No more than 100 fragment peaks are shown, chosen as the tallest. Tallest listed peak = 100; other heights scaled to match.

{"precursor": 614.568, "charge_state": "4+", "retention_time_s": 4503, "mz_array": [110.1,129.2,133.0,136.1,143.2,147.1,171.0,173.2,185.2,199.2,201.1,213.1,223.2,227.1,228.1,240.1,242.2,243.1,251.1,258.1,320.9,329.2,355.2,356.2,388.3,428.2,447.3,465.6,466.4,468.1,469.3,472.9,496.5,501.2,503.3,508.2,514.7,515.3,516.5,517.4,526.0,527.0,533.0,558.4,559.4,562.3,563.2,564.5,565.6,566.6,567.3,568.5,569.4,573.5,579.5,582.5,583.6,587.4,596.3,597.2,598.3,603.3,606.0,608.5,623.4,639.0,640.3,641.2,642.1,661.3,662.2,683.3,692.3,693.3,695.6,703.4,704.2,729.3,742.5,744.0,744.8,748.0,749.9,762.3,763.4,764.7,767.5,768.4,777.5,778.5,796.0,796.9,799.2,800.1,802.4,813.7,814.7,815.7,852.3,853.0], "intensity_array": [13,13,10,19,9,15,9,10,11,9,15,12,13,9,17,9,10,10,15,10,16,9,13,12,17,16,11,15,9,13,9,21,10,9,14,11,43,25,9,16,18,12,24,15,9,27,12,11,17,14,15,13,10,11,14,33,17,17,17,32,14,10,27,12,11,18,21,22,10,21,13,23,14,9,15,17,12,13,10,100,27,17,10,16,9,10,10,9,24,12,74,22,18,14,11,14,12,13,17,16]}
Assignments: y1 147.1, y5 447.3, y6 562.3, y7 661.3, y8 762.3, b2 185.2, b5 579.5, b6 692.3, b10 2+ 582.5, b11 2+ 639.0, b9 2+ or y10 2+ 526.0, y13 2+ or b12 2+ 703.4, y14 2+ or b13 2+ 767.5, imm(H) 110.1, y6 iso1 563.2, y8 iso1 763.4
Best match: ALHKELETQLLEQC[Carbamidomethyl]TVDTGAAK [very strong]
Mods: carbamidomethylation on C14 | Elemental formula: C104H175N29O37S | Calculated mass: 2454.2424 Da | Explained intensity: 16% | Bonds covered: 10 of 21 | Source protein: Actin-related protein 10 (Actr10, Q9QZB7) | Species: Mus musculus | Observed mass: 2454.243 Da | Order taken from the database: A1-L2, H3-E5, E7-L10, E12-C14, T18-A21

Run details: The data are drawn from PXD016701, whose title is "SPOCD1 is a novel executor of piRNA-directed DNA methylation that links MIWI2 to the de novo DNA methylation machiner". This sample is of Mus musculus origin. Experimental condition: material: foetal testis; time: embryonic day 16.5; genotype: Spocd1 HA-tagged (Spocd1HA/+); treatment: benzonase; extract: anti-HA immunoprecipitation. Cleaved with trypsin. MS instrument: Orbitrap Fusion Lumos | fragmentation: HCD. Fragments were measured at unit resolution, so match them within 0.5 m/z.